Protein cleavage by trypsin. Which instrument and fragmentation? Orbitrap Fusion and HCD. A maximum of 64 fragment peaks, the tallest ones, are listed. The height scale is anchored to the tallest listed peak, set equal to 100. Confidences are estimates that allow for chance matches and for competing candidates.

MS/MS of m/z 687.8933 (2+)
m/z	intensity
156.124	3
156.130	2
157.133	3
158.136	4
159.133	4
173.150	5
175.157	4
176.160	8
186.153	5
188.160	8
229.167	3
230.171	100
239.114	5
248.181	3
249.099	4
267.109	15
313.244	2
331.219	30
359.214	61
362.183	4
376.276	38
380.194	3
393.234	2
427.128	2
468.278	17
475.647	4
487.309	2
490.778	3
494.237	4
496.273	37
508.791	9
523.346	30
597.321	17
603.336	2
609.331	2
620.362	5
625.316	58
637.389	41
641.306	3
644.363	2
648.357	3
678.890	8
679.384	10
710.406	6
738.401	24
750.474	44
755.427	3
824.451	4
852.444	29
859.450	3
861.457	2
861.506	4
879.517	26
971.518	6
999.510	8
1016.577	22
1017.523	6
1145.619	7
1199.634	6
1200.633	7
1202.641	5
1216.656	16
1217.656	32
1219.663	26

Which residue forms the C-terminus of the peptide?
That is lysine (K).

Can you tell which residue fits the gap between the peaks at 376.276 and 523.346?
The difference is 147.070, which corresponds to phenylalanine (F), residue mass 147.068.

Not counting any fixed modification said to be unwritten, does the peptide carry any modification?
Yes, this peptide has a TMT 6/10/11-plex tag on the N-terminus and a TMT 6/10/11-plex tag on K7.

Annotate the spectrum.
{"376.276": "y1", "523.346": "y2", "637.389": "y3", "750.474": "y4", "879.517": "y5", "1016.577": "y6", "508.791": "y6 2+", "359.214": "b1", "496.273": "b2", "625.316": "b3", "738.401": "b4", "852.444": "b5", "999.510": "b6", "620.362": "y3-NH3", "861.506": "y5-H2O", "331.219": "a1", "468.278": "a2", "597.321": "a3", "710.406": "a4", "824.451": "a5", "971.518": "a6", "678.890": "parent-H2O 2+", "679.384": "parent-NH3 2+", "239.114": "int. HE-CO", "249.099": "int. HE-H2O", "267.109": "int. HE", "362.183": "int. HEL-H2O", "380.194": "int. HEL", "494.237": "int. HELN", "230.171": "whole tag"}

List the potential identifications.
[TMT6plex]-EHELNFK[TMT6plex] [0.99]

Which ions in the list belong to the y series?
y1, y2, y3, y4, y5 and y6.